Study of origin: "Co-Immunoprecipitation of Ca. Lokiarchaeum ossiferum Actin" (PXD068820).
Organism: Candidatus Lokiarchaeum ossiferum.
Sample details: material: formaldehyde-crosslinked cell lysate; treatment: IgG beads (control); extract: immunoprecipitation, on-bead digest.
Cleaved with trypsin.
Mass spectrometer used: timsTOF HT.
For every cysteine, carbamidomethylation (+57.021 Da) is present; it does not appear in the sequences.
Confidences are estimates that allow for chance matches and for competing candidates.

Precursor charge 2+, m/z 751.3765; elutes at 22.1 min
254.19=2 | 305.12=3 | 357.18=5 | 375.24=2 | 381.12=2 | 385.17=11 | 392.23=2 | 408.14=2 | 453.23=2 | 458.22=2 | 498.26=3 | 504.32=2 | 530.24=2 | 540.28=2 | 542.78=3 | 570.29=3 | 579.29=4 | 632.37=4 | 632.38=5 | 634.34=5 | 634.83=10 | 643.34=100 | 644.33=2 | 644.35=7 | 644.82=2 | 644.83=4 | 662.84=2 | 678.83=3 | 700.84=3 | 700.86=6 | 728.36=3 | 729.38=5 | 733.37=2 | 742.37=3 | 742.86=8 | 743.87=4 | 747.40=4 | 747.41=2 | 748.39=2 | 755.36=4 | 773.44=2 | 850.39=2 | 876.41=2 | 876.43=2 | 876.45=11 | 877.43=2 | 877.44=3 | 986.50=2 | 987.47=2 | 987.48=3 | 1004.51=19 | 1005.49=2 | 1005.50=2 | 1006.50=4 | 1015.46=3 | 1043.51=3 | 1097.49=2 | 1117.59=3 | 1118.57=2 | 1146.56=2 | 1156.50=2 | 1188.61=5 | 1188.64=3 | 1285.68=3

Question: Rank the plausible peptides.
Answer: TDPALQEDETVRK (confidence 99%)

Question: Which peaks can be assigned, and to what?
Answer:
| m/z | ion |
|---|---|
| 632.37 | y5+ |
| 747.40 | y6+ +D |
| 876.43 | y7+ +E |
| 1004.51 | y8+ +Q |
| 1117.59 | y9+ +L |
| 1285.68 | y11+ +PA |
| 643.34 | y11++ |
| 700.86 | y12++ +D |
| 385.17 | b4+ |
| 498.26 | b5+ +L |
| 755.36 | b7+ +QE |
| 986.50 | y8-H2O+ |
| 987.47 | y8-NH3+ |
| 634.34 | y11-H2O++ |
| 634.83 | y11-NH3++ |
| 357.18 | a4+ |
| 742.37 | parent-H2O++ |
| 742.86 | parent-NH3++ |
| 877.43 | y7+ isotope |

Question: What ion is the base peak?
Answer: At m/z 643.34: y11++, corresponding to the last 11 residues (PALQEDETVRK), charge 2+.